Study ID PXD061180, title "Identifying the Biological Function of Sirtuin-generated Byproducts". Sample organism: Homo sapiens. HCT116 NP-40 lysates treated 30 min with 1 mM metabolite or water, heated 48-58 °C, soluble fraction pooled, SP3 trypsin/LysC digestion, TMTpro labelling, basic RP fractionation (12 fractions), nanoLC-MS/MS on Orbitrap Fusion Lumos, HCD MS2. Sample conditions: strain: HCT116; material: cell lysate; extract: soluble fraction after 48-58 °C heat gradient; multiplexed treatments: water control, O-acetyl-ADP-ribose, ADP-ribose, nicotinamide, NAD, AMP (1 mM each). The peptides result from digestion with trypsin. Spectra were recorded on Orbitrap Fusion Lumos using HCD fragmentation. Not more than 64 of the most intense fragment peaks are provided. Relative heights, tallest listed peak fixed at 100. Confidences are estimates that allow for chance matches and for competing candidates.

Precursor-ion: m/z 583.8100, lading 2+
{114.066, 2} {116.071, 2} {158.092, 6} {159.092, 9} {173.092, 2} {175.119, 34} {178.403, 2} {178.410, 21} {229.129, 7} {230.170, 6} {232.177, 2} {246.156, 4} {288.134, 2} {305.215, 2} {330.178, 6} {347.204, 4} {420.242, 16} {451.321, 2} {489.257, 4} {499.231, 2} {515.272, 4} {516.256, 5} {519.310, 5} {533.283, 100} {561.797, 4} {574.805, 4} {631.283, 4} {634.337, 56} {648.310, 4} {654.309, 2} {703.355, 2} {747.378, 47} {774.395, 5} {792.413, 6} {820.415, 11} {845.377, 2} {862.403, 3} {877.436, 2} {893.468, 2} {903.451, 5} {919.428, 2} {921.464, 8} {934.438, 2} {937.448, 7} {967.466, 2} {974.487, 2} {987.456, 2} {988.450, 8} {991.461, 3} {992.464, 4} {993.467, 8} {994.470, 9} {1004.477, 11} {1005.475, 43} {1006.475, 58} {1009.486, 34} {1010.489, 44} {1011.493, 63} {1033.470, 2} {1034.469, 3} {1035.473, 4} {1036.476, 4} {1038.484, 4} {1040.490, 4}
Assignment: [TMTpro]-DVDWTAR (99%)
PTMs: a TMTpro tag on the N-terminus
Elemental formula: C45[13C]7H80N12[15N]2O16
Error: +0.2 ppm
Backbone bonds with an ion: 6 of 6
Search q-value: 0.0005
Protein match: Programmed cell death protein 2-like (PDCD2L, Q9BRP1)
Observed mass: 1165.605 Da
Peaks accounted for: 158.092 -> y1-17; 159.092 -> imm(W); 173.092 -> int. TA; 175.119 -> y1; 229.129 -> y2-17; 246.156 -> y2; 288.134 -> int. WT; 305.215 -> whole tag; 330.178 -> y3-17; 347.204 -> y3; 420.242 -> b1; 515.272 -> y4-18; 516.256 -> y4-17; 519.310 -> b2; 533.283 -> y4; 574.805 -> precursor-18(2+); 631.283 -> y5-17; 634.337 -> b3; 648.310 -> y5; 747.378 -> y6; 820.415 -> b4; 893.468 -> a5; 903.451 -> b5-18; 921.464 -> b5; 974.487 -> b6-18